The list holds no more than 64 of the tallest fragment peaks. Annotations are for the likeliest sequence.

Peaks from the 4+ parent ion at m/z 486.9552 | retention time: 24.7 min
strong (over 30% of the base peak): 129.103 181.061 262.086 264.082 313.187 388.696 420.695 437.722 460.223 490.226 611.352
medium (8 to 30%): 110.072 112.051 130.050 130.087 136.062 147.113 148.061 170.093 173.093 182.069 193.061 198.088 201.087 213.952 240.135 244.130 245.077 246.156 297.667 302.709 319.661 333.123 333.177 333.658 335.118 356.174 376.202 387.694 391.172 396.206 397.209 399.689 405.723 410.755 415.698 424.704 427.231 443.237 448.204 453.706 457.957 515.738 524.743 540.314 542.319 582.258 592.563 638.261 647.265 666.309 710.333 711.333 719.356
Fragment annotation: 147.113 is y1, 333.177 is y3, 719.356 is y6, 424.704 is y7++, 460.223 is y8++, 524.743 is y9++, 582.258 is y10++, 129.103 is y1-H2O, 130.087 is y1-NH3, 415.698 is y7-H2O++, 515.738 is y9-H2O++, 240.135 is b2-H2O
Sequence: EKEIS[+79.9663]DDEAEEEKGEK
Match confidence: 0.90
Molecular formula: C75H122N19O39P
Error: +1.6 ppm
Explained intensity: 20%
Bond coverage: 7 of 15
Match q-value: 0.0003
Protein: Heat shock protein HSP 90-beta (HSP90AB1, P08238)
Protein positions: 222-237
Order not shown by the fragments: E1-D6, E11-K13, G14-E15

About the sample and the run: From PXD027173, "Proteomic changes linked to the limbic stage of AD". The biological material was derived from Homo sapiens. The digestion used trypsin. Instrument: Q Exactive HF, HCD.